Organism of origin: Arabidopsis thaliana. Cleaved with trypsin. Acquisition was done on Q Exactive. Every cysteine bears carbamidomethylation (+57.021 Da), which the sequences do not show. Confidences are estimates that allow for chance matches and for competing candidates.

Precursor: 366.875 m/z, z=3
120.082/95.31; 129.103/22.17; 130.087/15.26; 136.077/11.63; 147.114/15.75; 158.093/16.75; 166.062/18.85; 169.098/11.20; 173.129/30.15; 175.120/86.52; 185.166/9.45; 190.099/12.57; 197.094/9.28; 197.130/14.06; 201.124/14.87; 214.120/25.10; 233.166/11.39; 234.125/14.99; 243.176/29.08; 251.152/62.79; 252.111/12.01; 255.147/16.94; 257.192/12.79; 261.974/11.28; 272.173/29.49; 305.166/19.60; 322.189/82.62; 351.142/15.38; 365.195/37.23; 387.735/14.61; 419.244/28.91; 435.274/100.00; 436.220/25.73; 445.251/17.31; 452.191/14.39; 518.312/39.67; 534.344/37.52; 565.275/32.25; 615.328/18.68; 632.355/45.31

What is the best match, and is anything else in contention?
#1 IHNAEVLFR 99%

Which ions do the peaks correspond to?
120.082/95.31 imm. F; 129.103/22.17 ?; 130.087/15.26 ?; 136.077/11.63 ?; 147.114/15.75 ?; 158.093/16.75 y1-NH3; 166.062/18.85 ?; 169.098/11.20 ?; 173.129/30.15 ?; 175.120/86.52 y1; 185.166/9.45 ?; 190.099/12.57 ?; 197.094/9.28 ?; 197.130/14.06 ?; 201.124/14.87 ?; 214.120/25.10 ?; 233.166/11.39 ?; 234.125/14.99 ?; 243.176/29.08 ?; 251.152/62.79 b2; 252.111/12.01 int HN; 255.147/16.94 ?; 257.192/12.79 ?; 261.974/11.28 ?; 272.173/29.49 ?; 305.166/19.60 y2-NH3; 322.189/82.62 y2; 351.142/15.38 ?; 365.195/37.23 b3; 387.735/14.61 ?; 419.244/28.91 ?; 435.274/100.00 y3; 436.220/25.73 ?; 445.251/17.31 ?; 452.191/14.39 int HNAE; 518.312/39.67 ?; 534.344/37.52 y4; 565.275/32.25 b5; 615.328/18.68 ?; 632.355/45.31 ?

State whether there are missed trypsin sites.
No site was missed.